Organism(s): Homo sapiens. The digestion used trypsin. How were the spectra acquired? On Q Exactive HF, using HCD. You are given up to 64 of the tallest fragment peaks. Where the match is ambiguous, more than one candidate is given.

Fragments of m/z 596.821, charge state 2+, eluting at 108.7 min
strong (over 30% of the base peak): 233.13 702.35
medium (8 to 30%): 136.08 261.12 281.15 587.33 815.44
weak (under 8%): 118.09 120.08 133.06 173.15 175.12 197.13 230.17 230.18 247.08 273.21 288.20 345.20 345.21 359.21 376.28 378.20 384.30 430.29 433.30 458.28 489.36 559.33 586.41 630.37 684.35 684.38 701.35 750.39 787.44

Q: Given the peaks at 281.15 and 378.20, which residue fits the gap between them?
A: The spacing comes out at 97.05. That corresponds to proline (P), residue mass 97.05.

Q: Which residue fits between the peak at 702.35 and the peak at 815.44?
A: Taking the difference yields 113.09, in agreement with leucine or isoleucine (L/I), residue mass 113.08.

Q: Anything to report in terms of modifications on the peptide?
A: Yes. Modification entry: a TMT 6/10/11-plex tag on the N-terminus.

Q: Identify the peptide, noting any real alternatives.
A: (tmt)-DIEDIPYV
Estimated probability: 99%

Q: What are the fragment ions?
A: b(4) = 702.35, int. PY-CO = 233.13, b(3) = 587.33, Y immonium = 136.08, int. PY = 261.12, y(2) = 281.15, b(5) = 815.44, b(1) = 345.20, b(2) = 458.28, cleaved tag = 230.17, a(5) = 787.44, y(3) = 378.20, a(2) = 430.29, a(3) = 559.33, y(1) = 118.09, b(4)-H2O = 684.35

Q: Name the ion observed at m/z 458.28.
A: The ion at m/z 458.28 is b(2), corresponding to the first 2 residues (DI), charge 1+.

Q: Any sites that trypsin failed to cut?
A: None were missed.

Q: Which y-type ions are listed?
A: y1, y2 and y3.